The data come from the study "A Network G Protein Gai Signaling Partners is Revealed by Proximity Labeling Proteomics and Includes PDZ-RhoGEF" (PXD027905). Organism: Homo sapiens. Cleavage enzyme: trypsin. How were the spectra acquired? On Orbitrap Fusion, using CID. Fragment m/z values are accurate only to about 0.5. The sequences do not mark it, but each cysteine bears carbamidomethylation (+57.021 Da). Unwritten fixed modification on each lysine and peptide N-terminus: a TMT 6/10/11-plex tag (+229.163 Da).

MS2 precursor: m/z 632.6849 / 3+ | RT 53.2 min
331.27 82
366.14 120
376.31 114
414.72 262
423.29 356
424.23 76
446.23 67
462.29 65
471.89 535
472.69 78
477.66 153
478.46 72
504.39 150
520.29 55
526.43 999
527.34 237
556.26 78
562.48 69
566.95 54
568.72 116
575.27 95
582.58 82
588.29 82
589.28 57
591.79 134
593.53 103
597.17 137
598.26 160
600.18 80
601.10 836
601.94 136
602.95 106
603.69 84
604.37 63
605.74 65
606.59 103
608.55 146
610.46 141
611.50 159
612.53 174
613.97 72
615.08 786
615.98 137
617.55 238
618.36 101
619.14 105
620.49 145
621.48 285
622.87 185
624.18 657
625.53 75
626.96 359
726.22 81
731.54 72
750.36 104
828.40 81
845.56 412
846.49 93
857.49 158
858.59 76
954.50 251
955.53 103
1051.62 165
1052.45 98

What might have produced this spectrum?
HHLNNPPPSQVGLTR (99%)

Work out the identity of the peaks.
y10²⁺ = 526.43; b6²⁺ = 471.89; b5 = 845.56; precursor-H2O³⁺ = 626.96; b5²⁺ = 423.29; y9 = 954.50; b3 = 617.55; b9²⁺ = 612.53; y10 = 1051.62; y8 = 857.49; b2 = 504.39; y9 M+1 = 955.53; b3 M+1 = 618.36; y10 M+1 = 1052.45; b5 M+1 = 846.49; b11²⁺ = 726.22; y8 M+1 = 858.59; b4 = 731.54; y4 = 446.23; b7²⁺ = 520.29

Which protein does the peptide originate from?
Insulin receptor substrate 1 (IRS1, P35568), residues 287 to 301.

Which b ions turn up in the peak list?
b2, b3, b4, b5, b6, b7, b9 and b11.